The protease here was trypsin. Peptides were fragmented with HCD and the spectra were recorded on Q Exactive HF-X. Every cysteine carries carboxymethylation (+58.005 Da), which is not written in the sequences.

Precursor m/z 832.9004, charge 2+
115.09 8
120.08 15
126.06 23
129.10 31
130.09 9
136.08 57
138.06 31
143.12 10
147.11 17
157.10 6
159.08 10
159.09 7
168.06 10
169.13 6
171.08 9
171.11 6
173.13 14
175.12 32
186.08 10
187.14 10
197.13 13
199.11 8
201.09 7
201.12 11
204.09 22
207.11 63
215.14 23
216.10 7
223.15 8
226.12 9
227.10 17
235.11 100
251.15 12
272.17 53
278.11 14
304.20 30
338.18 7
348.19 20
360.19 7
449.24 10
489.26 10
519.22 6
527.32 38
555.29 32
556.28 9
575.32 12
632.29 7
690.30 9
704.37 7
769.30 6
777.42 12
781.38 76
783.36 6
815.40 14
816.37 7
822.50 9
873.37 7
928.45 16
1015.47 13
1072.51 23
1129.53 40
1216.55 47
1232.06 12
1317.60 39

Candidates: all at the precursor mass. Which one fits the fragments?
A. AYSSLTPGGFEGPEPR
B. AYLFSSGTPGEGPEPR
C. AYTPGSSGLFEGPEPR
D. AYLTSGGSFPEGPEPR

D.

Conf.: 0.99
Fragment matches: y1 +R at 175.12, y2 +P at 272.17, y5 +GPE at 555.29, y7 +PE at 781.38, y8 +F at 928.45, y9 +S at 1015.47, y10 +G at 1072.51, y11 +G at 1129.53, y12 +S at 1216.55, y13 +T at 1317.60, b2 +AY at 235.11, b3 +L at 348.19, b4 +T at 449.24, a2 at 207.11, int(LT-CO) at 187.14, int(LT-H2O) at 197.13, int(PE-CO) at 199.11, int(LT) at 215.14, int(PE) at 227.10, imm. F at 120.08, imm. Y at 136.08